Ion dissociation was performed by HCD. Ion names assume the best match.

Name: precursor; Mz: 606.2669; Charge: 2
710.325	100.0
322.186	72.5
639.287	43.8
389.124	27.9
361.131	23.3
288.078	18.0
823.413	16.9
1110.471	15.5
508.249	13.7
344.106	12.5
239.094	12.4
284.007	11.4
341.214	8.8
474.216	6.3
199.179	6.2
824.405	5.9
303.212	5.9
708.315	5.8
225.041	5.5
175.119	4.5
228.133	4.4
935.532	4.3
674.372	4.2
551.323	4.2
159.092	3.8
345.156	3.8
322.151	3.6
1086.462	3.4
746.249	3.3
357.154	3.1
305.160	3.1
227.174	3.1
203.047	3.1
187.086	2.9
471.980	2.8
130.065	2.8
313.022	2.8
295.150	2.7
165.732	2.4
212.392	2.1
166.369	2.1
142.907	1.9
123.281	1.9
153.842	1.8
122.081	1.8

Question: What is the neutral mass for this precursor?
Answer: By the relation M = (m/z − 1.00728) × 2, M is 1210.519 Da.

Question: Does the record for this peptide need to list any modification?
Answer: Yes. The peptide carries the following: acetylation on the N-terminus and carbamidomethylation on C1.

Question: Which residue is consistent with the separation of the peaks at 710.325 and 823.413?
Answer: Between the peaks lies a gap of 113.088, matching leucine or isoleucine (L/I), for which the residue mass is 113.084.

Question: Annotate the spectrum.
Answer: {"175.119": "y1", "322.186": "y2", "508.249": "y4", "639.287": "y5", "710.325": "y6", "823.413": "y7", "203.047": "b1", "389.124": "b2", "305.160": "y2-NH3", "361.131": "a2", "474.216": "a3", "159.092": "imm W"}

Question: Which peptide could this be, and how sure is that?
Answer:
- (+42.01)-C(+57.02)WLAMADFR [99%]